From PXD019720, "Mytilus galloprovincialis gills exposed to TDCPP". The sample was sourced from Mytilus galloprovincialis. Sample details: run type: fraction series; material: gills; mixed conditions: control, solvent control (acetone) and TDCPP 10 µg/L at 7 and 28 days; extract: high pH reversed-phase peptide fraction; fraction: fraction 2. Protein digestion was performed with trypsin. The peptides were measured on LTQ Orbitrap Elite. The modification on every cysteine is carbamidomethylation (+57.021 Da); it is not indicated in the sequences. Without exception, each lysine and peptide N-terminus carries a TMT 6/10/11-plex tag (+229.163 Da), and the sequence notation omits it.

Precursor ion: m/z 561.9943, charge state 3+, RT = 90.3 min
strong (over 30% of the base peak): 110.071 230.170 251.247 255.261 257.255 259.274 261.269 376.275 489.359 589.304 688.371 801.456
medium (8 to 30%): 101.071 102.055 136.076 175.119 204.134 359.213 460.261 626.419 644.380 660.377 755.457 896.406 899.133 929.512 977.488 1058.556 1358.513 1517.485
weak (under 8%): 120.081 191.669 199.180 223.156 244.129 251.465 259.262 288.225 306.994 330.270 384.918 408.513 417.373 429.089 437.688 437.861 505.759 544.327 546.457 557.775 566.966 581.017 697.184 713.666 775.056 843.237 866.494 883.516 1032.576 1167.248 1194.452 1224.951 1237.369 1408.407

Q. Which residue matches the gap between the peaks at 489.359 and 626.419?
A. The spacing of 137.060 matches histidine (H), whose residue mass is 137.059.

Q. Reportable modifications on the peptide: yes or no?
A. No modification to report.

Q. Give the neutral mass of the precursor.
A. Using (m/z − 1.00728) × 3, the mass is 1682.961 Da.

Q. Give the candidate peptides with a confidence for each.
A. ETEVLQEHIK, high, 99%

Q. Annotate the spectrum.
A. 376.28 -> y1, 489.36 -> y2, 626.42 -> y3, 755.46 -> y4, 883.52 -> y5, 359.21 -> b1, 460.26 -> b2, 589.30 -> b3, 688.37 -> b4, 801.46 -> b5, 929.51 -> b6, 1058.56 -> b7, 866.49 -> y5-NH3, 660.38 -> a4, 101.07 -> imm Q, 102.06 -> imm E, 110.07 -> imm H, 230.17 -> whole tag